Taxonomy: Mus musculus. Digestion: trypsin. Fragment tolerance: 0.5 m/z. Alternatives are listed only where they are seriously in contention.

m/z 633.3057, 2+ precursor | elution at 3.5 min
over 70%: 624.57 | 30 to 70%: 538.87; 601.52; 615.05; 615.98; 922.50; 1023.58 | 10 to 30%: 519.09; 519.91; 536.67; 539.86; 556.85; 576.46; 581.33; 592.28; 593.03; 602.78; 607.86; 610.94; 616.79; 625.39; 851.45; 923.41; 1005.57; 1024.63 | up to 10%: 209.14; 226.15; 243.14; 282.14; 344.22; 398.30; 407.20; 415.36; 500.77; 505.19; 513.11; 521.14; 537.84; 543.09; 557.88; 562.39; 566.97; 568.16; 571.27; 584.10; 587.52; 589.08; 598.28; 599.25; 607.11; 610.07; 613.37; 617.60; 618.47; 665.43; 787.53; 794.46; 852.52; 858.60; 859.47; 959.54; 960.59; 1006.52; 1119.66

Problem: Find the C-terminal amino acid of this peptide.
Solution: Residue: lysine (K).

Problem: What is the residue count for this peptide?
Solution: It has 11 residues.

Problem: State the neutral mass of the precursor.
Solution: With 1.00728 as the proton mass, (m/z − 1.00728) × 2 = 1264.597 Da.

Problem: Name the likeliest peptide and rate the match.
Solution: NKTAGEEEM(+15.99)IK (prob. 99%)

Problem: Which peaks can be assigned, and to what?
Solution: 226.15 [b2-NH3], 243.14 [b2], 344.22 [b3], 398.30 [b4-NH3], 407.20 [y3], 415.36 [b4], 576.46 [y10++], 601.52 [b6], 624.57 [p-H2O++], 665.43 [y5], 794.46 [y6], 851.45 [y7], 852.52 [y7 M+1], 859.47 [b8], 922.50 [y8], 923.41 [y8 M+1], 1005.57 [y9-H2O], 1023.58 [y9], 1024.63 [y9 M+1], 1119.66 [b10]

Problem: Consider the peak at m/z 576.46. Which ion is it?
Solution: m/z 576.46 represents y10++, namely the last 10 residues (KTAGEEEMIK), charge 2+.

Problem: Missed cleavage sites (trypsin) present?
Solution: Missed sites: 1, after K2.

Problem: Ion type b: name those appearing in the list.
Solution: b2, b3, b4, b6, b8 and b10.

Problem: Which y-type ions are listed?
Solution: y3, y5, y6, y7, y8, y9 and y10.